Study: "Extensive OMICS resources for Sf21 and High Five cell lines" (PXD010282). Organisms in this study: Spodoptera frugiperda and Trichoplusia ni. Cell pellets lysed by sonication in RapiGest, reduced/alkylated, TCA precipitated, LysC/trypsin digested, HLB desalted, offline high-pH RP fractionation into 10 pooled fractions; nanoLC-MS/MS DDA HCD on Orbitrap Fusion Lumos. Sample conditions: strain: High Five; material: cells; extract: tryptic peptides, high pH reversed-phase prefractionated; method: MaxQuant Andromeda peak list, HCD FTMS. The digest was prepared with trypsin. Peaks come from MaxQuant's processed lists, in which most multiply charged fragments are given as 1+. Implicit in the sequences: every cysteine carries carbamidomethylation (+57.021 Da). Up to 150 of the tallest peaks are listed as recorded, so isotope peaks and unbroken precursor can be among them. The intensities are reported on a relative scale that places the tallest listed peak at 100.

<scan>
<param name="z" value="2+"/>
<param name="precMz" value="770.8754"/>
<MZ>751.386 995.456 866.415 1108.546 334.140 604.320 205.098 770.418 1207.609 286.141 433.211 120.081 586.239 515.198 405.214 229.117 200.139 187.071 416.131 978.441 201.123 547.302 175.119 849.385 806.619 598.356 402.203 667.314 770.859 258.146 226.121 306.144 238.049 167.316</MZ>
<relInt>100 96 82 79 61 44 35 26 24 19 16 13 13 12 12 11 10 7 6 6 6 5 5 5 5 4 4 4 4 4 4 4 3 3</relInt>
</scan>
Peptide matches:
1. FGEVLEN[Deamidated]FGPQFR | 99%
PTMs: deamidation on N7
Molecular formula: C72H101N17O21
Calculated monoisotopic mass: 1539.7358 Da
Share of listed intensity explained: 87%
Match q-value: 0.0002
Matched peaks: 751.386 is y_6, 995.456 is y_8, 866.415 is y_7, 1108.546 is y_9, 334.140 is b_3, 604.320 is y_5, 205.098 is b_2, 1207.609 is y_10, 286.141 is GEV internal, 433.211 is b_4, 120.081 is Imm-F, 405.214 is a_4, 229.117 is EV internal, 187.071 is GE internal, 978.441 is y_8-NH3, 201.123 is EV-CO internal, 547.302 is y_4, 175.119 is y_1, 849.385 is y_7-NH3, 226.121 is PQ internal, 306.144 is a_3